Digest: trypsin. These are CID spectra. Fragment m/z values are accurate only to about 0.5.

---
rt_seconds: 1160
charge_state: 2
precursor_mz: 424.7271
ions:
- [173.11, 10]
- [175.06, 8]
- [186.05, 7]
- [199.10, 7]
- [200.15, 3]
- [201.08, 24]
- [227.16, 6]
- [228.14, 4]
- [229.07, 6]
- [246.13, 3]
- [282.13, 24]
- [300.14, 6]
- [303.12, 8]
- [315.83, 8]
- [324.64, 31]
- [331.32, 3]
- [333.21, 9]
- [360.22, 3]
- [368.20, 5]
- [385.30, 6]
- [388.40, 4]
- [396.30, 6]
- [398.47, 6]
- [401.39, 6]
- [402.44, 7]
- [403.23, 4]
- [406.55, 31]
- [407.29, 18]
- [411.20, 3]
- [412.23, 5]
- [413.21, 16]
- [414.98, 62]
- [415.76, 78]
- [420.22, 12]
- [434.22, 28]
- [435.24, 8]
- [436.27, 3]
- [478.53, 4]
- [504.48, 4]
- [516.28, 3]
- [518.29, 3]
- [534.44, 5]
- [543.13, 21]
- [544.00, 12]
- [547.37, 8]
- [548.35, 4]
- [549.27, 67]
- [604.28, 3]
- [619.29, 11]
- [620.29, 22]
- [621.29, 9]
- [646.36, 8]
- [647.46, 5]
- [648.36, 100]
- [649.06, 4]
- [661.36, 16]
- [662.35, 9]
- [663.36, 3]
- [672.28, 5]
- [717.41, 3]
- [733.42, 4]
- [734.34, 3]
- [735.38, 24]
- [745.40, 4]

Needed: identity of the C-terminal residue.
R = arginine.

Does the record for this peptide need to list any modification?
No, none to report.

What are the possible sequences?
1) LSVESSAR (prob. 99%)

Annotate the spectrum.
173.11 a2; 175.06 y1; 201.08 b2; 246.13 y2; 282.13 b3-H2O; 300.14 b3; 324.64 y6²⁺; 333.21 y3; 411.20 b4-H2O; 415.76 prec-H2O²⁺; 420.22 y4; 516.28 b5; 549.27 y5; 646.36 a7; 648.36 y6; 717.41 y7-H2O; 735.38 y7

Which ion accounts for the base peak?
m/z 648.36: y6, the last 6 residues (VESSAR), charge 1+.

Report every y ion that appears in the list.
y1, y2, y3, y4, y5, y6 and y7.